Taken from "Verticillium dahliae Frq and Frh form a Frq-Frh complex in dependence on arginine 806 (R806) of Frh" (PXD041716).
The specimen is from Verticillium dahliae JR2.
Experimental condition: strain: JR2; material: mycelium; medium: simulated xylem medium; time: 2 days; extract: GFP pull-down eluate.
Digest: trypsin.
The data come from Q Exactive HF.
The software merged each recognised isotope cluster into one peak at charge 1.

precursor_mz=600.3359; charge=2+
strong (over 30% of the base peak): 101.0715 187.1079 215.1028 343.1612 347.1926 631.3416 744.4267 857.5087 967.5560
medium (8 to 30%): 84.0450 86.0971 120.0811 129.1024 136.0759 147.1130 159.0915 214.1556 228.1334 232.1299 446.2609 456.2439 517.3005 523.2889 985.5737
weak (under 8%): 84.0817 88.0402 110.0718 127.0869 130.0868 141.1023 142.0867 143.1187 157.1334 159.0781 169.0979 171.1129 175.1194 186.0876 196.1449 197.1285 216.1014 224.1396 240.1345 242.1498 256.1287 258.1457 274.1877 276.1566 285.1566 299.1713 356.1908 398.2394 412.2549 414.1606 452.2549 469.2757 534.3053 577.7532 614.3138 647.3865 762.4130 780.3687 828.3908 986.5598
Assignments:
84.0450  imm. E-H2O
84.0817  imm. K-NH3
86.0971  imm. L/I
88.0402  a1
101.0715  imm. Q
129.1024  y1-H2O
130.0868  y1-NH3
143.1187  internal-AV-CO
147.1130  y1
171.1129  internal-AV
186.0876  internal-NA
187.1079  a2
214.1556  internal-QI-CO
215.1028  b2
228.1334  internal-VQ
242.1498  internal-QI
258.1457  y2-H2O
276.1566  y2
285.1566  internal-NAV
299.1713  internal-LNA
343.1612  b3
347.1926  y3
356.1908  internal-NAVA
398.2394  internal-LNAV
412.2549  internal-ILNA
446.2609  y4
456.2439  b4
469.2757  internal-QILN
517.3005  y5
534.3053  y10-NH3^2
614.3138  y6-NH3
631.3416  y6
744.4267  y7
857.5087  y8
967.5560  y9-H2O
985.5737  y9
Proposed peptides:
1. DVQILNAVAEK [0.99]
PTMs: none
Molecular formula: C52H90N14O18
Error: +1.2 ppm
Backbone bonds with an ion: 9 of 10